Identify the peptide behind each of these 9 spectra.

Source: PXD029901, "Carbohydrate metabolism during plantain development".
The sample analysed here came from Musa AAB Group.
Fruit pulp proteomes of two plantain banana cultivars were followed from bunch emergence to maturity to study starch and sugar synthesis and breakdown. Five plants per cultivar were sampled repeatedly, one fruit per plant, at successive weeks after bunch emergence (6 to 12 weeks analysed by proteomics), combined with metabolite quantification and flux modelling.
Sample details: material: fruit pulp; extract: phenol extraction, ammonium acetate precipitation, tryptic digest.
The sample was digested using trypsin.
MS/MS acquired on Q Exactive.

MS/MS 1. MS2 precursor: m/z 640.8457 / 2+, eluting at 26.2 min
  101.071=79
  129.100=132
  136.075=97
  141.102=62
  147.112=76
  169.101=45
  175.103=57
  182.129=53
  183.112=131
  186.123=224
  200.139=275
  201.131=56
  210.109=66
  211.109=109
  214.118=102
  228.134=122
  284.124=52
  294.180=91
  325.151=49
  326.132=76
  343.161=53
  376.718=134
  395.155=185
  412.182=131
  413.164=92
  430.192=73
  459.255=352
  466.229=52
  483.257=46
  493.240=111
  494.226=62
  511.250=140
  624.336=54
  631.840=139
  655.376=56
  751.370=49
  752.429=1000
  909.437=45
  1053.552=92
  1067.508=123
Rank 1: QVDSVPPVPSQK [99%]
PTMs: none
Calculated mass: 1279.6772 Da
Cleavages seen: 7 of 11
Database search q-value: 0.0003
Residues the ladder does not order: Q1-V2, P7-V8, P9-Q11
Peak labels: {"a1": 101.071, "y1": 147.112, "a2": 200.139, "b2-17": 211.109, "b2": 228.134, "VPP internal": 294.180, "b3-18": 325.151, "b3-17": 326.132, "b3": 343.161, "y7(2+)": 376.718, "b4-18": 412.182, "b4-17": 413.164, "b4": 430.192, "y4": 459.255, "b5-18": 511.250, "p-18(2+)": 631.840, "y6": 655.376, "y7": 752.429, "y10": 1053.552}

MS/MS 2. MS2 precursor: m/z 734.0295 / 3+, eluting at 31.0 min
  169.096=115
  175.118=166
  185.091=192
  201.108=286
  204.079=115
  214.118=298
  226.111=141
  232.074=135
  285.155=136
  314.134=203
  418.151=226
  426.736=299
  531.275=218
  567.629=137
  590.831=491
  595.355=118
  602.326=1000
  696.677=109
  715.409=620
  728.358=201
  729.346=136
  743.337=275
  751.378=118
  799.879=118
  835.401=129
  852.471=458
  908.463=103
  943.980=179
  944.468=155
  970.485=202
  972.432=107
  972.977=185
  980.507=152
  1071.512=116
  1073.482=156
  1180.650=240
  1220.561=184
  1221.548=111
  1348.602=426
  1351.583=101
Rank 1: [Acetyl]-AAEADGRGTTTFQHIALNER [99%]
PTMs: acetylation on the N-terminus
Calculated mass: 2199.0669 Da
Cleavages seen: 11 of 19
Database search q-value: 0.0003
Residues the ladder does not order: A1-A2, D5-T10, L17-E19
Peak labels: {"y1": 175.118, "b2": 185.091, "b3": 314.134, "y7(2+)": 426.736, "y5": 602.326, "y6": 715.409, "p-17(3+)": 728.358, "b14(2+)": 743.337, "b15(2+)": 799.879, "b16(2+)": 835.401, "y7": 852.471, "y16(2+)": 908.463, "y17(2+)": 943.980, "b10": 972.432, "b11": 1073.482, "b12": 1220.561, "b13": 1348.602}

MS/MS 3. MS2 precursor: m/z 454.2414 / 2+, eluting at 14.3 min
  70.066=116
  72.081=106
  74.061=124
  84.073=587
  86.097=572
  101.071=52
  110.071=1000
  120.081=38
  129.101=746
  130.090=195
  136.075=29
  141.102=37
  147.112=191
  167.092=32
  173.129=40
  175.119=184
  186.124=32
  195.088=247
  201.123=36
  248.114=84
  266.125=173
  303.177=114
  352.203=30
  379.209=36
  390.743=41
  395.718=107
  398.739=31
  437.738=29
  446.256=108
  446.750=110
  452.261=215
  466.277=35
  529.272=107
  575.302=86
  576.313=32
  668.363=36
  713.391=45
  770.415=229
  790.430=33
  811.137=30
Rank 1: HGALPEQR [99%]
PTMs: none
Calculated mass: 906.4672 Da
Cleavages seen: 6 of 7
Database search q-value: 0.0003
Residues the ladder does not order: P5-E6
Peak labels: {"immonium P": 70.066, "immonium L/I": 86.097, "immonium Q": 101.071, "immonium H": 110.071, "a2": 167.092, "y1": 175.119, "b2": 195.088, "b3-18": 248.114, "b3": 266.125, "y2": 303.177, "b4": 379.209, "y4": 529.272, "y6": 713.391, "y7": 770.415}

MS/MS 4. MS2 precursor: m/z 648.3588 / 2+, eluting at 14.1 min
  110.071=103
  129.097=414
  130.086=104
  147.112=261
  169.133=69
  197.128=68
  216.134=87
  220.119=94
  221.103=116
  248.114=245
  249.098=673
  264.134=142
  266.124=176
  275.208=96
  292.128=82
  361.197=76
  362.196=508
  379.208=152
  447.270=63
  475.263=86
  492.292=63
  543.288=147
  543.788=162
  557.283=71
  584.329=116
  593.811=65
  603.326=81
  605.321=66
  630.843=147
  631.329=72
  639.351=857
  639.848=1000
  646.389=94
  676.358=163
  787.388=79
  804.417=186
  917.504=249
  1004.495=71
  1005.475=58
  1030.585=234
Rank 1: QHLLQANESKK [99%]
PTMs: none
Calculated mass: 1294.6993 Da
Cleavages seen: 8 of 10
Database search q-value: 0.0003
Residues the ladder does not order: N7-S9
Peak labels: {"immonium H": 110.071, "y1-17": 130.086, "y1": 147.112, "SK internal": 216.134, "b2-18": 248.114, "b2-17": 249.098, "b2": 266.124, "y2": 275.208, "b3-18": 361.197, "b3": 379.208, "b4-17": 475.263, "b4": 492.292, "y10(2+)": 584.329, "b5-17": 603.326, "y5": 605.321, "p-18(2+)": 639.351, "p-17(2+)": 639.848, "y6": 676.358, "y7-17": 787.388, "y7": 804.417, "y8": 917.504, "y9": 1030.585}

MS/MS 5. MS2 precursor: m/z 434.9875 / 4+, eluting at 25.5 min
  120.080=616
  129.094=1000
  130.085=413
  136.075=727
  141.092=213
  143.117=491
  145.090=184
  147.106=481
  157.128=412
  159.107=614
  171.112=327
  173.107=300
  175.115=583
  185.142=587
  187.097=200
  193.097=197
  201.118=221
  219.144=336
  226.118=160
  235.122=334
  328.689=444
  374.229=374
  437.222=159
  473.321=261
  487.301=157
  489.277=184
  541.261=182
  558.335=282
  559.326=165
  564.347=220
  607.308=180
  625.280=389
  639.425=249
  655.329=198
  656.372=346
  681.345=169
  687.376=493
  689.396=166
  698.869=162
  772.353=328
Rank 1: LGAVPHGLSTDSEVAKR [90%]
PTMs: none
Calculated mass: 1735.9217 Da
Cleavages seen: 5 of 16
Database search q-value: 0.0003
Residues the ladder does not order: L1-G2, A3-V4, P5-D11, S12-E13, V14-K16
Peak labels: {"a2": 143.117, "b2": 171.112, "y1": 175.115, "y4": 473.321, "y6": 689.396, "y13(2+)": 698.869}

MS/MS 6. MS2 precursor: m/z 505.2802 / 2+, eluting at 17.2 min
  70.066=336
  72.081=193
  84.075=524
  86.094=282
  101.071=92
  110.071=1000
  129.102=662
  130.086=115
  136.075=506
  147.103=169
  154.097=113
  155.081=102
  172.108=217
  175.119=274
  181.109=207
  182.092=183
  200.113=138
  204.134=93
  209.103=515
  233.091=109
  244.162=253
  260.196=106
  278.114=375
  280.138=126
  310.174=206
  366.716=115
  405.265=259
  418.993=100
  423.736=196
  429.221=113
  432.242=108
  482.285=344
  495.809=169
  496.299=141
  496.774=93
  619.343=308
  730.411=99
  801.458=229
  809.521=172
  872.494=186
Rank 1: HAAINVAGTR [90%]
PTMs: none
Calculated mass: 1008.5465 Da
Cleavages seen: 4 of 9
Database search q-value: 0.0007
Residues the ladder does not order: I4-T9
Peak labels: {"immonium V": 72.081, "immonium L/I": 86.094, "immonium H": 110.071, "y1": 175.119, "a2": 181.109, "b2": 209.103, "b3": 280.138, "y7": 730.411, "y8": 801.458, "y9": 872.494}

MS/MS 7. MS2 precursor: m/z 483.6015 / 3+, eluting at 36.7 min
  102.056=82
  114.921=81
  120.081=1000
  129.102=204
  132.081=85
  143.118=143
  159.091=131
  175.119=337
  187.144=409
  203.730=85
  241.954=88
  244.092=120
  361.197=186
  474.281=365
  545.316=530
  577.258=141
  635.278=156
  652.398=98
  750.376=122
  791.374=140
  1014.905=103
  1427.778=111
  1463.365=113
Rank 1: TIKDEGFLALWR [90%]
PTMs: none
Calculated mass: 1447.7823 Da
Cleavages seen: 4 of 11
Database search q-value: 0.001
Residues the ladder does not order: T1-L8
Peak labels: {"immonium E": 102.056, "immonium F": 120.081, "immonium W": 159.091, "y1": 175.119, "a2": 187.144, "y2": 361.197, "y3": 474.281, "y4": 545.316}

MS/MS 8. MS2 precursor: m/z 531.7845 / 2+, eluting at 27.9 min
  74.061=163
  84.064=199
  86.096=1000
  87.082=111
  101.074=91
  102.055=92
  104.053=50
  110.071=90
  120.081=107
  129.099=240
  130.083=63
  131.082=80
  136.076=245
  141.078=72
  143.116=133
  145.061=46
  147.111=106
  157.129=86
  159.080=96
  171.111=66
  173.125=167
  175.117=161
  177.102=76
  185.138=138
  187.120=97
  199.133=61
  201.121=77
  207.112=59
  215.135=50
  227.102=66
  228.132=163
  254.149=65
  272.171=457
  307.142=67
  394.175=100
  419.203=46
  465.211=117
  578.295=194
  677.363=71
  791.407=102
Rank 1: GTLNVLASC[Carbamidomethyl]K [99%]
PTMs: carbamidomethylation on C9
Calculated mass: 1061.5539 Da
Cleavages seen: 7 of 9
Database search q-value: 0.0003
Residues the ladder does not order: G1-L3
Peak labels: {"immonium T": 74.061, "immonium L/I": 86.096, "a2": 131.082, "y1": 147.111, "b3-18": 254.149, "y2": 307.142, "y3": 394.175, "y4": 465.211, "y5": 578.295, "y6": 677.363, "y7": 791.407}

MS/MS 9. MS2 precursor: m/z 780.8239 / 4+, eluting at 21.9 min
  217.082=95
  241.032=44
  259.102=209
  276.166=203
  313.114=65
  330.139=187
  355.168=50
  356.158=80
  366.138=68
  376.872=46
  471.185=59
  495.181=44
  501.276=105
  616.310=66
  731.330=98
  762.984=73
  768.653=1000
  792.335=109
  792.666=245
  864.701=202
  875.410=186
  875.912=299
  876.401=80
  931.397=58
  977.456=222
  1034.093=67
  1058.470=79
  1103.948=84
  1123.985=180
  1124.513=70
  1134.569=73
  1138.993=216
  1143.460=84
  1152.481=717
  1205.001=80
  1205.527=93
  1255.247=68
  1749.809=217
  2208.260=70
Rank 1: NSGAAESEAPGSNDDDEKEENDKDDASAPR [90%]
PTMs: none
Calculated mass: 3119.2671 Da
Cleavages seen: 8 of 29
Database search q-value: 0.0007
Residues the ladder does not order: N1-G3, A5-E8, G11-K23, A26-R30
Peak labels: {"ES internal": 217.082, "b3": 259.102, "b4-17": 313.114, "b4": 330.139, "PGSN internal": 356.158, "PGSND internal": 471.185, "y5": 501.276, "y6": 616.310, "y7": 731.330, "y21(3+)": 768.653, "y22(3+)": 792.335, "y22(3+) isotope": 792.666, "y20(2+)": 1103.948, "y21-18(2+)": 1143.460, "y21(2+)": 1152.481}